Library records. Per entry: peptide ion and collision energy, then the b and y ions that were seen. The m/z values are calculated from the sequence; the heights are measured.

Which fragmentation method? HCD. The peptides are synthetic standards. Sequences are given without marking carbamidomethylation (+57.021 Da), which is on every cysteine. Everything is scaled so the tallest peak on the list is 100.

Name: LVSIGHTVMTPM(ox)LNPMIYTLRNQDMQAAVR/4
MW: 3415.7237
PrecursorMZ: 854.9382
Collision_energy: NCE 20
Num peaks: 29
175.119 6 y1
213.160 14 b2
520.284 3 b10^2+
568.810 3 b11^2+
636.326 21 y16^3+
642.328 12 b12^2+
674.340 6 y17^3+
675.361 6 y6
698.870 7 b13^2+
755.891 16 b14^2+
783.396 15 y13^2+
790.388 4 y7
793.397 46 y20^3+
807.472 7 b8
827.080 4 y21^3+
839.938 21 y14^2+
905.459 9 y15^2+
938.513 7 b9
953.985 100 y16^2+
1011.006 24 y17^2+
1039.560 29 b10
1048.522 5 b28^3+
1067.548 14 y18^2+
1068.864 10 y28^3+
1141.066 6 y19^2+
1189.593 9 y20^2+
1283.649 4 b12
1396.733 3 b13
1510.776 4 b14

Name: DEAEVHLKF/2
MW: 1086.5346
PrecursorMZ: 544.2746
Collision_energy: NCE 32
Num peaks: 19
166.086 28 y1
245.077 100 b2
294.181 26 y2
316.114 22 b3
322.200 3 y5^2+
386.721 2 y6^2+
407.265 13 y3
422.240 19 y7^2+
445.157 16 b4
461.735 1 b8^2+
486.761 4 y8^2+
544.324 25 y4
643.393 26 y5
681.284 17 b6
772.435 29 y6
794.368 11 b7
843.472 71 y7
922.463 5 b8
972.515 1 y8

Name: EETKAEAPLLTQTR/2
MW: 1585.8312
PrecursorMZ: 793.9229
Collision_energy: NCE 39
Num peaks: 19
175.119 28 y1
259.092 25 b2
276.167 9 y2
360.140 2 b3
404.225 7 y3
488.235 8 b4
505.273 15 y4
559.272 9 b5
614.356 1 y11^2+
618.357 13 y5
688.315 2 b6
731.441 6 y6
828.494 100 y7
899.531 60 y8
1028.573 53 y9
1082.573 5 b10
1099.611 79 y10
1227.706 10 y11
1328.753 5 y12

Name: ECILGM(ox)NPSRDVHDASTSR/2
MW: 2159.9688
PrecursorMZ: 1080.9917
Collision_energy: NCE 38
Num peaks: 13
175.119 25 y1
262.151 5 y2
290.081 35 b2
363.199 3 y3
403.165 16 b3
521.268 100 y5
572.279 4 y10^2+
636.295 6 y6
664.321 11 y12^2+
721.343 3 y13^2+
773.354 4 y7
872.422 25 y8
987.449 6 y9

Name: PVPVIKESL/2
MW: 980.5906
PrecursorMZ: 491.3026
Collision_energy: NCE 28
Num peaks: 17
132.102 1 y1
197.128 49 b2
219.134 1 y2
294.181 1 b3
344.716 1 y6^2+
348.177 1 y3
382.239 1 b7^2+
393.242 100 y7^2+
393.250 100 b4
442.776 2 y8^2+
476.271 11 y4
506.334 1 b5
589.356 16 y5
688.424 5 y6
763.471 1 b7
785.477 59 y7
884.545 1 y8

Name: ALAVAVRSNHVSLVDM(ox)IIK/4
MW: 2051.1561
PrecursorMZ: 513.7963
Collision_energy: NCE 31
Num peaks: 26
147.113 20 y1
185.128 45 b2
187.144 7 y3^2+
256.166 6 b3
260.197 30 y2
373.281 14 y3
467.768 45 y8^2+
510.291 5 b10^2+
520.316 6 y4
566.650 4 y15^3+
599.673 17 y16^3+
603.341 4 b12^2+
623.352 100 y17^3+
635.343 12 y5
661.047 13 y18^3+
686.369 2 y12^2+
734.412 13 y6
764.419 5 y13^2+
813.953 4 y14^2+
847.496 12 y7
849.472 20 y15^2+
882.516 3 b9
899.006 3 y16^2+
934.525 58 y17^2+
934.528 58 y8
1033.596 9 y9

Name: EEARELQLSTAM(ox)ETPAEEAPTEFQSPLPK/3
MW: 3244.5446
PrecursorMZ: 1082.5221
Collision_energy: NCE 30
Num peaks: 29
147.113 11 y1
244.166 45 y2
330.130 8 b3
454.302 28 y4
486.231 7 b4
541.334 22 y5
572.306 6 y10^2+
615.273 9 b5
669.393 12 y6
728.357 12 b6
803.375 5 b14^2+
816.461 19 y7
820.912 6 y15^2+
856.416 30 b7
969.500 31 b8
1046.552 12 y9
1056.532 23 b9
1100.507 8 b20^2+
1143.604 100 y10
1157.580 17 b10
1214.642 30 y11
1228.617 29 b11
1343.684 17 y12
1375.652 8 b12
1472.727 10 y13
1504.695 6 b13
1543.764 8 y14
1605.742 21 b14
1640.817 33 y15

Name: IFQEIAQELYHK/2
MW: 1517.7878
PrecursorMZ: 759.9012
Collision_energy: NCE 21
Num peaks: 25
147.113 15 y1
261.160 21 b2
284.172 23 y2
389.218 26 b3
447.235 29 y3
518.261 42 b4
560.319 14 y4
565.796 1 y9^2+
629.825 100 y10^2+
631.345 30 b5
686.848 7 b11^2+
689.362 16 y5
702.382 17 b6
703.359 56 y11^2+
817.420 28 y6
830.441 8 b7
888.457 77 y7
959.483 11 b8
1001.541 32 y8
1072.567 14 b9
1130.584 35 y9
1235.631 9 b10
1258.643 21 y10
1372.690 15 b11
1405.711 1 y11

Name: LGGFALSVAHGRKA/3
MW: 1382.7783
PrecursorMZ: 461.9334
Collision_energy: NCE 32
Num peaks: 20
171.113 48 b2
218.150 3 y2
228.134 19 b3
284.669 9 y5^2+
320.188 12 y6^2+
369.722 9 y7^2+
413.238 29 y8^2+
431.272 41 y4
446.240 8 b5
469.780 31 y9^2+
505.299 32 y10^2+
568.331 67 y5
578.833 9 y11^2+
607.344 21 y12^2+
635.854 54 y13^2+
639.369 76 y6
738.437 32 y7
825.469 100 y8
938.553 21 y9
1009.590 8 y10

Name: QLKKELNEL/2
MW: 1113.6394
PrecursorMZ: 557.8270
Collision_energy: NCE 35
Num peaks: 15
132.102 74 y1
242.150 26 b2
261.145 15 y2
370.245 19 b3
370.737 5 b6^2+
375.187 18 y3
492.280 63 b8^2+
493.798 11 y8^2+
627.382 8 b5
740.466 23 b6
745.409 47 y6
854.509 8 b7
873.504 100 y7
983.552 11 b8
986.588 13 y8

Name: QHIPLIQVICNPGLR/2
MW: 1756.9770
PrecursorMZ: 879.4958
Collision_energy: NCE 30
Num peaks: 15
175.119 2 y1
266.125 47 b2
379.209 72 b3
442.277 7 y4
690.395 10 y12^2+
702.430 2 b6
716.351 8 y6
746.937 2 y13^2+
829.435 9 y7
928.503 8 y8
1056.562 19 y9
1169.646 6 y10
1282.730 4 y11
1379.783 100 y12
1492.867 9 y13

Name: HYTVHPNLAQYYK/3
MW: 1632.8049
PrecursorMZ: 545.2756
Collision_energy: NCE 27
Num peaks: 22
147.113 17 y1
301.130 10 b2
310.176 8 y2
319.656 11 b5^2+
425.204 15 b7^2+
473.239 9 y3
481.746 8 b8^2+
498.761 100 y8^2+
501.246 15 b4
517.264 13 b9^2+
567.291 13 y9^2+
581.294 48 b10^2+
601.298 2 y4
638.305 40 b5
662.825 23 b11^2+
667.349 18 y11^2+
672.335 14 y5
744.357 3 b12^2+
748.880 35 y12^2+
785.419 12 y6
899.462 13 y7
996.515 24 y8

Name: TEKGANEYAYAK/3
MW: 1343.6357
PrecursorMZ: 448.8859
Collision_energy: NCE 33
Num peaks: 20
147.113 56 y1
218.150 66 y2
226.629 3 y4^2+
231.098 19 b2
244.129 2 b5^2+
301.151 3 b6^2+
308.160 4 y5^2+
359.193 4 b3
365.672 3 b7^2+
381.213 52 y3
452.250 100 y4
487.251 17 b5
557.780 8 y10^2+
601.294 15 b6
615.314 43 y5
622.301 3 y11^2+
730.337 19 b7
744.356 11 y6
858.399 3 y7
986.458 9 y9

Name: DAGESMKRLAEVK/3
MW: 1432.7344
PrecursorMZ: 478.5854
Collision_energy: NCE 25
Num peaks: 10
147.113 13 y1
187.071 17 b2
244.093 4 b3
246.181 16 y2
373.135 2 b4
446.261 4 y4
594.788 22 b11^2+
624.342 100 y11^2+
644.322 4 b12^2+
659.861 3 y12^2+